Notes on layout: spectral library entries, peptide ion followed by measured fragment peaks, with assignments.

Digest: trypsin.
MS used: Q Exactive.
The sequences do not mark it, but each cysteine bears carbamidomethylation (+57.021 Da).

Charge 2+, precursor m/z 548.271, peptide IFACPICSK
x = 86.097 intensity = 100 annotation = immonium L/I
x = 604.313 intensity = 96 annotation = y5
x = 233.165 intensity = 61 annotation = a2
x = 120.081 intensity = 50 annotation = immonium F
x = 835.381 intensity = 48 annotation = y7
x = 394.176 intensity = 47 annotation = y3
x = 261.160 intensity = 31 annotation = b2
x = 764.343 intensity = 29 annotation = y6
x = 110.072 intensity = 26
x = 371.175 intensity = 26 annotation = internal CPI
x = 129.103 intensity = 20 annotation = y1-H2O
x = 982.450 intensity = 17 annotation = y8
x = 870.481 intensity = 14
x = 133.043 intensity = 13 annotation = immonium C(cam)
x = 84.082 intensity = 11 annotation = immonium K-NH3
x = 719.349 intensity = 10
x = 232.076 intensity = 10 annotation = internal AC
x = 147.113 intensity = 9 annotation = y1
x = 183.150 intensity = 9 annotation = internal PI-CO
x = 866.416 intensity = 8
x = 507.261 intensity = 8 annotation = y4
x = 136.076 intensity = 8
x = 671.386 intensity = 7
x = 215.139 intensity = 7
x = 199.181 intensity = 7
x = 747.317 intensity = 7 annotation = y6-NH3
x = 175.119 intensity = 7
x = 89.072 intensity = 7
x = 746.335 intensity = 7 annotation = y6-H2O
x = 332.198 intensity = 6 annotation = b3
x = 211.145 intensity = 6 annotation = internal PI
x = 397.209 intensity = 6
x = 260.197 intensity = 5
x = 442.213 intensity = 5 annotation = internal ACPI
x = 601.333 intensity = 5
x = 130.087 intensity = 5 annotation = y1-NH3
x = 379.144 intensity = 5 annotation = internal FAC
x = 234.146 intensity = 5 annotation = y2
x = 458.238 intensity = 5
x = 799.446 intensity = 5
x = 219.113 intensity = 5 annotation = internal FA
x = 586.304 intensity = 4 annotation = y5-H2O
x = 376.167 intensity = 4 annotation = y3-H2O
x = 173.129 intensity = 4
x = 284.125 intensity = 4
x = 191.118 intensity = 4 annotation = internal FA-CO
x = 226.119 intensity = 4
x = 227.176 intensity = 3
x = 215.049 intensity = 3
x = 225.099 intensity = 3
x = 115.087 intensity = 3
x = 572.278 intensity = 3
x = 685.356 intensity = 3
x = 187.144 intensity = 3
x = 531.208 intensity = 3 annotation = internal CPIC
x = 289.085 intensity = 3
x = 377.148 intensity = 3 annotation = y3-NH3
x = 101.072 intensity = 3
x = 201.124 intensity = 3
x = 399.199 intensity = 3
x = 102.056 intensity = 3
x = 458.205 intensity = 3 annotation = internal PICS
x = 204.081 intensity = 3 annotation = internal AC-CO
x = 373.222 intensity = 3
Chance of being right: 99%

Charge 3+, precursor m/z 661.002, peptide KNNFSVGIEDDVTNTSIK
x = 663.365 intensity = 100 annotation = y6
x = 992.477 intensity = 60 annotation = y9
x = 747.375 intensity = 57 annotation = b7
x = 129.103 intensity = 50 annotation = y1-H2O
x = 143.118 intensity = 37 annotation = internal GI-CO
x = 860.467 intensity = 30 annotation = b8
x = 262.084 intensity = 29
x = 562.320 intensity = 27 annotation = y5
x = 136.075 intensity = 25
x = 147.113 intensity = 24 annotation = y1
x = 112.012 intensity = 23
x = 1488.707 intensity = 22
x = 1793.258 intensity = 21
x = 187.108 intensity = 20 annotation = internal SV
x = 102.055 intensity = 20 annotation = immonium E
x = 120.081 intensity = 20 annotation = immonium F
x = 1484.780 intensity = 20
x = 1271.904 intensity = 20
x = 175.119 intensity = 20
x = 591.291 intensity = 19 annotation = b5
x = 260.196 intensity = 19 annotation = y2
x = 684.328 intensity = 18
x = 746.378 intensity = 16
x = 216.099 intensity = 16 annotation = internal TN
x = 833.445 intensity = 16
x = 448.283 intensity = 16 annotation = y4
x = 623.779 intensity = 16
x = 171.113 intensity = 15 annotation = internal GI
x = 504.252 intensity = 13 annotation = b4
x = 234.144 intensity = 13
x = 173.129 intensity = 12
x = 130.087 intensity = 12 annotation = y1-NH3
x = 106.170 intensity = 12
x = 104.092 intensity = 11
x = 215.140 intensity = 11
x = 159.092 intensity = 11
x = 159.344 intensity = 10
x = 157.133 intensity = 10
x = 111.247 intensity = 10
Chance of being right: 99%